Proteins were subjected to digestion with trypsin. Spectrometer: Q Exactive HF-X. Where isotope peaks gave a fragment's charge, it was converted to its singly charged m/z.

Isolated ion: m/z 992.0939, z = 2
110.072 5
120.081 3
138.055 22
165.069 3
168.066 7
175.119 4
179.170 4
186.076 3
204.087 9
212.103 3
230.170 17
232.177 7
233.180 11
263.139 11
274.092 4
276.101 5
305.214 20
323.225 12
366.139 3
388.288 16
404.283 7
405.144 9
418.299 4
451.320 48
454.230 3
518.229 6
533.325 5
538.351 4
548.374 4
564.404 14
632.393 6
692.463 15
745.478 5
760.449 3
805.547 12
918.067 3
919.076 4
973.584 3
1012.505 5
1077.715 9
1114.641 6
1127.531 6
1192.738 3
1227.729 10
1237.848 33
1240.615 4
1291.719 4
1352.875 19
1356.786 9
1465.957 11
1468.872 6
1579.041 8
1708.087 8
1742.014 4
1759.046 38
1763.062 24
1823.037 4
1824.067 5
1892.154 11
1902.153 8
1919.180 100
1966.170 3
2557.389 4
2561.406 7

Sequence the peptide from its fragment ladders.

The uncharged mass of the precursor at m/z 992.0939 (2+) is 1982.173 Da.

The y series is read from the C-terminus and starts from water plus a proton (19.018):
y1 451.320: +432.302 = K(+304.21)
y2 564.404: +113.084 = L/I
y3 692.463: +128.059 = Q
y4 805.547: +113.084 = L/I
y5 1237.848: +432.301 = K(+304.21)
y6 1352.875: +115.027 = D
y7 1465.957: +113.082 = L/I
y8 1579.041: +113.084 = L/I
y9 1708.087: +129.046 = E
From the end of the y ladder to the whole peptide (MH+): 275.09 = a gap consistent with M(+15.99) + Q

b ladder from the N-terminus, baseline proton = 1.007:
b2 276.101: +275.094 = a gap consistent with M(+15.99) + Q
b3 405.144: +129.043 = E
b4 518.229: +113.085 = L/I
b? 1291.719: +773.490 = residues left unassigned
MH+ less water exceeds the last b ion by 673.45, corresponding to residues left unassigned

So far the sequence reads (275.094 Da)ELLDK[TMTpro]LQLK[TMTpro], with masses in place of the unread parts. Read L as L or I.

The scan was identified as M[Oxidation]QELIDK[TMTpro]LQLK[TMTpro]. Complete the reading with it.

Gap 275.094 -> M[Oxidation]Q (275.094)
Peptide mass: 1982.173 Da (calculated).

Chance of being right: 99%
Peak annotations:
- b(2)-CH4SO, 212.103
- b(2), 276.101
- cleaved tag, 305.214
- b(3), 405.144
- y(1), 451.320
- b(4)-CH4SO, 454.230
- b(4), 518.229
- y(2), 564.404
- y(3), 692.463
- y(4), 805.547
- b(7)-CH4SO, 1114.641
- b(8)-CH4SO, 1227.729
- y(5), 1237.848
- b(8), 1291.719
- y(6), 1352.875
- y(7), 1465.957
- b(10)-CH4SO, 1468.872
- y(8), 1579.041
- y(9), 1708.087